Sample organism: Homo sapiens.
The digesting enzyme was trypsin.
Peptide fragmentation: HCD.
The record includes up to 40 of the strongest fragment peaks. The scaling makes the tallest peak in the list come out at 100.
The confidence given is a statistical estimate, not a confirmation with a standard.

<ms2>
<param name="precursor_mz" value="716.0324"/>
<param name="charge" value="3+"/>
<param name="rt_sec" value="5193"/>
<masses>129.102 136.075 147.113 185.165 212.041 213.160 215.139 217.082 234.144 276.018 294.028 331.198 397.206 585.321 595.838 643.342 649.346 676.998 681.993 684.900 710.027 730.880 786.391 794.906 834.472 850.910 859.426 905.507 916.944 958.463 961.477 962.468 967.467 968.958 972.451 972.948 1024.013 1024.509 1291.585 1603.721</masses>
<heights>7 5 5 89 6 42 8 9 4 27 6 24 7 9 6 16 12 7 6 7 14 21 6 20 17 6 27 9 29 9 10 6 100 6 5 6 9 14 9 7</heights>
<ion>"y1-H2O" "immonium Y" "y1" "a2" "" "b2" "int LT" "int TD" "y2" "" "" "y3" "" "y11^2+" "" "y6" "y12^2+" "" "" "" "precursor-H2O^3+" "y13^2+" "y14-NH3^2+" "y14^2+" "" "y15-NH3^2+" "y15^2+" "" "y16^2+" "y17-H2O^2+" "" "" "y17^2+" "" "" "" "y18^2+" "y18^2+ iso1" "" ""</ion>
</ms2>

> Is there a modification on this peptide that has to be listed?
No.

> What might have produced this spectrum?
VLTDEQYQAVRAEPTNPSK (0.99)

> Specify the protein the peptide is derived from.
Apoptosis-associated speck-like protein containing a CARD (PYCARD, Q9ULZ3), residues 140 to 158.

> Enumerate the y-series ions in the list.
y1, y2, y3, y6, y11, y12, y13, y14, y15, y16, y17 and y18.